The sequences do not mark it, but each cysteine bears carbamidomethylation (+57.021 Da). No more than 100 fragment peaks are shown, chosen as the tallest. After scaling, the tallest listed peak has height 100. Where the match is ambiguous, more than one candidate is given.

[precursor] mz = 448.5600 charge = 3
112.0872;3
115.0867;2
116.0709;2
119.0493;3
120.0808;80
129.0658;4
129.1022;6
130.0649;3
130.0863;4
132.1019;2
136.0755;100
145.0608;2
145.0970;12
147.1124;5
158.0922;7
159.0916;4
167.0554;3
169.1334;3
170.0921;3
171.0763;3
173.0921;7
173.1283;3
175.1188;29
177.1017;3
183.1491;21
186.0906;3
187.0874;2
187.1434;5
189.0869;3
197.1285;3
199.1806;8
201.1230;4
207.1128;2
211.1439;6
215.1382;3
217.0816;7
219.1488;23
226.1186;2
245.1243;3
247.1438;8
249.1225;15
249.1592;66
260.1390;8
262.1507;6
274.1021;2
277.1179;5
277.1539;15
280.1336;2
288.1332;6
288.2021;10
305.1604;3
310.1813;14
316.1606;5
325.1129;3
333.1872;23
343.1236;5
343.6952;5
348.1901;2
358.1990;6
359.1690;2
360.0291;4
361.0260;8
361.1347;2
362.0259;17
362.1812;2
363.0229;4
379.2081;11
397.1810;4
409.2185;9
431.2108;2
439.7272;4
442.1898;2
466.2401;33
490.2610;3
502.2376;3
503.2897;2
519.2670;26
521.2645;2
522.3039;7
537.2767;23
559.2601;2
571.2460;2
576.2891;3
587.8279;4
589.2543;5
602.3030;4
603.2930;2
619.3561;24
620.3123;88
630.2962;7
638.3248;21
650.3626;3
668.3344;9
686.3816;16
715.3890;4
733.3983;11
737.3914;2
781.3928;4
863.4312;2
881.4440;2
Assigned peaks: 175.1188 -> y1 +R | 379.2081 -> y3 +GF | 466.2401 -> y4 +S | 537.2767 -> y5 +A | 638.3248 -> y6 +T | 737.3914 -> y7 +V | 881.4440 -> y9 +GS | 247.1438 -> b2 +FV | 348.1901 -> b3 +T | 158.0922 -> y1-NH3 | 305.1604 -> y2-NH3 | 362.1812 -> y3-NH3 | 519.2670 -> y5-H2O | 260.1390 -> y5-H2O^2 | 620.3123 -> y6-H2O | 863.4312 -> y9-H2O | 589.2543 -> b6-H2O | 219.1488 -> a2 | 274.1021 -> int TDG | 361.1347 -> int TDGS | 112.0872 -> imm. R-NH3 | 120.0808 -> imm. F
Match: FVTDGSVTASGFR
Estimated probability: 99%
PTMs: none
Theoretical neutral mass: 1342.6517 Da
Bonds covered: 9 of 12
Residues whose order the peaks leave open: F1-V2, G5-S6, G11-F12

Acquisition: The sample was sourced from Homo sapiens. The sample: material: urine; clinical group: healthy; extract: protein fraction (ultrafiltration retentate, digested); fraction: fraction 3-5; method: LC-MS/MS, Q Exactive. Dissociation method: HCD.